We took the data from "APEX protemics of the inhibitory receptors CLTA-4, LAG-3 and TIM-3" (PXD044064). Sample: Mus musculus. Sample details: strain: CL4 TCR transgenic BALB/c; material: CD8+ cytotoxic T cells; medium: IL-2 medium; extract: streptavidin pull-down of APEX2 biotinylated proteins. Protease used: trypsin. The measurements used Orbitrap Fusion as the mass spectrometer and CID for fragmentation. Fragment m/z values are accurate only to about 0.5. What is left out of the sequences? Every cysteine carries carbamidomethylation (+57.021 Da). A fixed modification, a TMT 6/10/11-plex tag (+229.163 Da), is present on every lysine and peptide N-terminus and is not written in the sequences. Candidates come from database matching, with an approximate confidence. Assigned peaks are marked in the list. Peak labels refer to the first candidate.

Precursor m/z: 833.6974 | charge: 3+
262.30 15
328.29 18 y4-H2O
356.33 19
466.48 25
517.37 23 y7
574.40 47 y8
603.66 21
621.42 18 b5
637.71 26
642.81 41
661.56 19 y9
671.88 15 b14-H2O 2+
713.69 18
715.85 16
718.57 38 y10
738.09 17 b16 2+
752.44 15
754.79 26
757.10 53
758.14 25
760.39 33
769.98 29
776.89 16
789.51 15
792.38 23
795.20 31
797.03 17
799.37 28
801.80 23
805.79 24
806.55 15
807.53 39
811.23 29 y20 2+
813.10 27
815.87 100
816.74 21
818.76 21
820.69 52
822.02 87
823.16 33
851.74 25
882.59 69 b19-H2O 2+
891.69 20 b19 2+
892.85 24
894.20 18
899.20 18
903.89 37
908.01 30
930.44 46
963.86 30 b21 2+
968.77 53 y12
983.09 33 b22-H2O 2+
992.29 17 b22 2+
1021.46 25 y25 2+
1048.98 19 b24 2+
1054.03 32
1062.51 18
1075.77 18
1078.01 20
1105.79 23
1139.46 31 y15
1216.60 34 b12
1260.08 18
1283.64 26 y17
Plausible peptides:
* GGGGYGSGGSSYGSGGGSYGSGGGGGGGR: high
Theoretical neutral mass: 2498.0646 Da
Mass error: +2.3 ppm
Explained intensity: 32%
Cleavages seen: 12 of 28
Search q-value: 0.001
Protein's organism: Homo sapiens
Precursor neutral mass: 2498.070 Da
Specificity: one end was not made by the enzyme